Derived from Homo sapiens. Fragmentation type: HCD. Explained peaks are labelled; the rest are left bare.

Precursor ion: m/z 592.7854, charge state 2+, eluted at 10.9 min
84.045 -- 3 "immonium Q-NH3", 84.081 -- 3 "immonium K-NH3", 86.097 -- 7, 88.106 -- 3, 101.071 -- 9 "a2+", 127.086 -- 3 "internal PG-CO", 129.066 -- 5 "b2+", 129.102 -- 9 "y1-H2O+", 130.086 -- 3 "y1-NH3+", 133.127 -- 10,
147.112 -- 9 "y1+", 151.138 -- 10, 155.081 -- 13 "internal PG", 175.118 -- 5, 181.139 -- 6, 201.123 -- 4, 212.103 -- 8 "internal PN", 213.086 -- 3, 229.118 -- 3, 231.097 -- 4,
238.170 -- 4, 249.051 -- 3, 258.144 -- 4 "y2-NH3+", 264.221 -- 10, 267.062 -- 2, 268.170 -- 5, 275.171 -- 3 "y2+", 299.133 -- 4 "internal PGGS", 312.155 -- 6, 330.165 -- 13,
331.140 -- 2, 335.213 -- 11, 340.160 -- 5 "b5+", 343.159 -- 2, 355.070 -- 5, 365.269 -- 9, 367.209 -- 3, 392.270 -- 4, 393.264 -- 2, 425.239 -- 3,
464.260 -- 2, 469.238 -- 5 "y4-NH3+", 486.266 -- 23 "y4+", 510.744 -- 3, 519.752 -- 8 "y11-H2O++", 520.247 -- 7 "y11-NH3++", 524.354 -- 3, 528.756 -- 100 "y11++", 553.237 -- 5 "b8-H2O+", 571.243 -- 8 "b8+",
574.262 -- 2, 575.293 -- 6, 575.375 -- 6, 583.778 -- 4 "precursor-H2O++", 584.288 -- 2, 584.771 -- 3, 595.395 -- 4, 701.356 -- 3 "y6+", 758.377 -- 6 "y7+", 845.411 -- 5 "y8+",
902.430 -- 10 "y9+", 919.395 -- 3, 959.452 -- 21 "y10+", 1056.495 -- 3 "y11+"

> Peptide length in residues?
It has 13 residues.

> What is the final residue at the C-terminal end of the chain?
Lysine (K)

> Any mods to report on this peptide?
No, none to report.

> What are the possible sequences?
GAPGGSGSQPNQK
Reliability: firm, 99%

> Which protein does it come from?
Zyxin (ZYX, Q15942), residues 283 to 295.

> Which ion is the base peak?
That peak, m/z 528.756, is y11++: the last 11 residues (PGGSGSQPNQK), charge 2+.

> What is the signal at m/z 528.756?
At m/z 528.756 the ion is y11++, which denotes the last 11 residues (PGGSGSQPNQK), charge 2+.